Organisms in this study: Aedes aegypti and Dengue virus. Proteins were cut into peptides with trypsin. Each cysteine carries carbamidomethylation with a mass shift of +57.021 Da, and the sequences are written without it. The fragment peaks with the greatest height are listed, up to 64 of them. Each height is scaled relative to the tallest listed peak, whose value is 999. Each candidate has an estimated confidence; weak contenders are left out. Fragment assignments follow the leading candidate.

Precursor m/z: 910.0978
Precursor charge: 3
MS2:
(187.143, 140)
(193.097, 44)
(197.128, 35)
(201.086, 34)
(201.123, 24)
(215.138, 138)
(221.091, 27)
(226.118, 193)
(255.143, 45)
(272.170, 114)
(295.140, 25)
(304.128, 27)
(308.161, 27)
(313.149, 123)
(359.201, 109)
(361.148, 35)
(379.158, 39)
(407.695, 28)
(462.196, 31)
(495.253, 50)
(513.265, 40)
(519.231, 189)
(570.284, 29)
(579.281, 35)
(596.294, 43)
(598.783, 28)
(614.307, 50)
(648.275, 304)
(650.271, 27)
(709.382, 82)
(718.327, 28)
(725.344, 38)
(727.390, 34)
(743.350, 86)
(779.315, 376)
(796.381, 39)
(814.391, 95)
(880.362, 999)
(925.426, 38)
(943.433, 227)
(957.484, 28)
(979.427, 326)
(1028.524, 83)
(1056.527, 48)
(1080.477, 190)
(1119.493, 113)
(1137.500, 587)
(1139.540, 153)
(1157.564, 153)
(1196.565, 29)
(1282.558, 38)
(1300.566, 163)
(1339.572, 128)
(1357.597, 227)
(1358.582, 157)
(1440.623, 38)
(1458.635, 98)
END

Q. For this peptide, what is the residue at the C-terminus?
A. R (arginine).

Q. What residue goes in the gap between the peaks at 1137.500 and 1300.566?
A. Delta = 163.066; match: tyrosine (Y) (residue mass 163.063).

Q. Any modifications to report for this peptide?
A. No modifications to list.

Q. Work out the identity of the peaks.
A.
272.17,y2
359.20,y3
519.23,y4
648.28,y5
779.32,y6
880.36,y7
979.43,y8
1080.48,y9
1137.50,y10
1300.57,y11
1357.60,y12
1458.64,y13
215.14,b2
614.31,b6
727.39,b7
957.48,b9
1028.52,b10
1157.56,b11
255.14,y2-17
1119.49,y10-18
1282.56,y11-18
1339.57,y12-18
1440.62,y13-18
197.13,b2-18
596.29,b6-18
709.38,b7-18
1139.54,b11-18
187.14,a2
193.10,int(GY-28)
201.09,int(EA)
201.12,int(SI)
221.09,int(GY)
226.12,int(PQ)
295.14,int(PQS-18)
313.15,int(PQS)
379.16,int(TGYG)
513.27,int(PQSSI)

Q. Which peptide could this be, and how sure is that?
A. ITPQSSITEAELTGYGTVTMECSPR (99%)